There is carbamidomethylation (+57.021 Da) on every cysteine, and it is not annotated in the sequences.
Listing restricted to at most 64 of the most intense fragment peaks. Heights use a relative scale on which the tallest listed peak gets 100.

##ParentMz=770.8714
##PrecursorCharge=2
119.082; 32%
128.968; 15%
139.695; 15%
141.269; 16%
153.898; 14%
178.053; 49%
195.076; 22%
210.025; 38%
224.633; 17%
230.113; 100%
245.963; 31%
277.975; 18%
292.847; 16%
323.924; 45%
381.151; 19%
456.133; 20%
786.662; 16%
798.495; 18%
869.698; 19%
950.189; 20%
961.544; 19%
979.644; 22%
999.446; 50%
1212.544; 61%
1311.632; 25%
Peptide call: TQVGGVYQNSSSTGR [60%]
Observed mass: 1539.728 Da
Annotated peaks: b2+ 230.113; y9+ 999.446; y12+ 1212.544; y13+ 1311.632

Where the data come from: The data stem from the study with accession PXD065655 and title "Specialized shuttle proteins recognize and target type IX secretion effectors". The sample comes from Flavobacterium johnsoniae. Sample details: strain: CJ1827 (streptomycin-resistant derivative of ATCC 17061); material: cell lysate; medium: Casitone Yeast Extract (CYE); extract: anti-GFP co-immunoprecipitation after DSSO cross-linking. Enzyme: trypsin. MS used: Q Exactive Plus. Note that fragments of known charge are reported as if singly charged.